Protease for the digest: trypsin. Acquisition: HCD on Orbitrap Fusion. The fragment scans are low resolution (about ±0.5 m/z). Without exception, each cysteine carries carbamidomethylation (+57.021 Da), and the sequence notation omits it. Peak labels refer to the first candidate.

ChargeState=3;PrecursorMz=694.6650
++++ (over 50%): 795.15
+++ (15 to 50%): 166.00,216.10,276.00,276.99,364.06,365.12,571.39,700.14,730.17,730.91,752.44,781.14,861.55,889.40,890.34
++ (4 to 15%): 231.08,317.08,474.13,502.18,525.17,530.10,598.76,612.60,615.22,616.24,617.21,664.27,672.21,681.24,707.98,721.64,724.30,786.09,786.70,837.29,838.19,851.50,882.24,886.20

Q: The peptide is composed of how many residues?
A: 18 amino acid residues.

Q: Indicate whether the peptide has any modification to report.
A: No reportable modification.

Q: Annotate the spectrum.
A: 166.00 is y1+ +F | 502.18 is b4+ | 615.22 is b5+ +L | 752.44 is b6+ +H | 889.40 is b7+ +H | 730.17 is b13++ | 795.15 is b14++ +E | 851.50 is b15++ +I | 364.06 is y3-NH3+ | 724.30 is a6+ | 664.27 is b12-NH3++ or b12-H2O++ | 890.34 is b7+ isotope

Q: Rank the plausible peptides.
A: INHHLHHPPSSSDEISQF
Match probability: 99%

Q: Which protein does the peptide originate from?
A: Transcription factor SPATULA (SPT, Q9FUA4), residues 35 to 52 (shared; other genes: 2).

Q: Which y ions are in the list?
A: y1.